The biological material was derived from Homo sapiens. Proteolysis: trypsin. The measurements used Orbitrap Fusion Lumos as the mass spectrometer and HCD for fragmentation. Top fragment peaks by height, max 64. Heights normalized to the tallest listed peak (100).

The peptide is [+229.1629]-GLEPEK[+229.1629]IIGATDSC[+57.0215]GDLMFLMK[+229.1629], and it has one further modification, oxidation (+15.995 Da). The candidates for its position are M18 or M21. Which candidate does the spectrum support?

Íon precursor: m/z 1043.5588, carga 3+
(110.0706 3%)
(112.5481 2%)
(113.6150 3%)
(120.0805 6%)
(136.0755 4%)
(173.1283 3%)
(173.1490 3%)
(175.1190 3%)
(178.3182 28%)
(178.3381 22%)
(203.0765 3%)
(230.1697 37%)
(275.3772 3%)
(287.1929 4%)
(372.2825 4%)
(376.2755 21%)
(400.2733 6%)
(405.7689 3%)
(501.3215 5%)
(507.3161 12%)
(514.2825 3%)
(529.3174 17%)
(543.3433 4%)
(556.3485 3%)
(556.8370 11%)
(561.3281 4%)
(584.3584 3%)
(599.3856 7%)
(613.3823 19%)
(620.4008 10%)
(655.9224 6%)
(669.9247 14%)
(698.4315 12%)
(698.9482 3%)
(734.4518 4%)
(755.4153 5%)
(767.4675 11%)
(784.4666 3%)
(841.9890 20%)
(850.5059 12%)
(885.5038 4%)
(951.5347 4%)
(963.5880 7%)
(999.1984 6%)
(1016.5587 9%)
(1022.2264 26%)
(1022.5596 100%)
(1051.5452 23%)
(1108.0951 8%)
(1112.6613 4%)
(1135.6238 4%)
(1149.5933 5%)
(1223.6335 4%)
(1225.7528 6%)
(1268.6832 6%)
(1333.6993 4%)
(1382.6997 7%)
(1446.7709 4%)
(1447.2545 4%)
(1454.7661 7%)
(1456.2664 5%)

The fragment evidence, y2 at 507.3161, y3 at 620.4008 and y4 at 767.4675, agrees with M18 but not with M21. [+229.1629]-GLEPEK[+229.1629]IIGATDSC[+57.0215]GDLM[+15.9949]FLMK[+229.1629], with M18 as the site.

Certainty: high
Identified fragments: {"376.2755": "y1", "507.3161": "y2", "620.4008": "y3", "767.4675": "y4", "287.1929": "b1", "400.2733": "b2", "529.3174": "b3", "755.4153": "b5", "1112.6613": "b6", "556.8370": "b6(2+)", "1225.7528": "b7", "613.3823": "b7(2+)", "669.9247": "b8(2+)", "698.4315": "b9(2+)", "784.4666": "b11(2+)", "841.9890": "b12(2+)", "885.5038": "b13(2+)", "1051.5452": "b16(2+)", "1108.0951": "b17(2+)", "850.5059": "y5-CH4SO", "963.5880": "y6-CH4SO", "1382.6997": "y10-CH4SO", "372.2825": "a2", "501.3215": "a3", "1022.2264": "p-CH4SO(3+)", "584.3584": "int PEK[+229.1629]", "120.0805": "Imm-F", "230.1697": "whole tag"}